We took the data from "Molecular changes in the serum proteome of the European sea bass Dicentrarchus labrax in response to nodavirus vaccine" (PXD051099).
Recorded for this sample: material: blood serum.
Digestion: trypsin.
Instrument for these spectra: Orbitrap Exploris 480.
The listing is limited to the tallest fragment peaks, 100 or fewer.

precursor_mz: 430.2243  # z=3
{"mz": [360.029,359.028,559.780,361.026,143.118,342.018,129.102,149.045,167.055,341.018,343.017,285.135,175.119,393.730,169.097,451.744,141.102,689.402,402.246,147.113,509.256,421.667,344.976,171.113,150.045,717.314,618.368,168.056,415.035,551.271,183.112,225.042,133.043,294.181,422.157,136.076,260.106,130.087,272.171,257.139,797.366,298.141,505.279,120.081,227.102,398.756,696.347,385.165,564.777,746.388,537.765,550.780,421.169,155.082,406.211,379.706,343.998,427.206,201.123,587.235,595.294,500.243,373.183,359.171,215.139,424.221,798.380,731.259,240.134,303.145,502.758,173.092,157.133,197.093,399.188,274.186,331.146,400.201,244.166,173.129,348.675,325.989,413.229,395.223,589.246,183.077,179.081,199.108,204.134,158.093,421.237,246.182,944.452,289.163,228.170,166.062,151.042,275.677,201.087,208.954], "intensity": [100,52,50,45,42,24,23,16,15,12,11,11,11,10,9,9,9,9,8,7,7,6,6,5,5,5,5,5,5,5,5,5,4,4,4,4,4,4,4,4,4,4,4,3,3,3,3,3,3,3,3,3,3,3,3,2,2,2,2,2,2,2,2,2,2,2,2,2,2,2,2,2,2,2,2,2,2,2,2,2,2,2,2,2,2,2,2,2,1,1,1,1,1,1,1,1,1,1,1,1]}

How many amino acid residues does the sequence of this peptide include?
Number of residues: 12.

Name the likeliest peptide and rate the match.
GITDRGATDINR, very high

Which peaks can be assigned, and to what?
ion	m/z
y10^2+	559.780
a2	143.118
y1	175.119
y8^2+	451.744
y3	402.246
y9^2+	509.256
b2	171.113
y10-NH3^2+	551.271
y10-H2O^2+	550.780
y4-NH3	500.243
int TDR	373.183
parent-H2O^3+	424.221
a3	244.166
y1-NH3	158.093
y2	289.163

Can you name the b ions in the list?
b2.

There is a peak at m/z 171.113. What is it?
Ion: b2. m/z: 171.113. Corresponds to the first 2 residues (GI), charge 1+.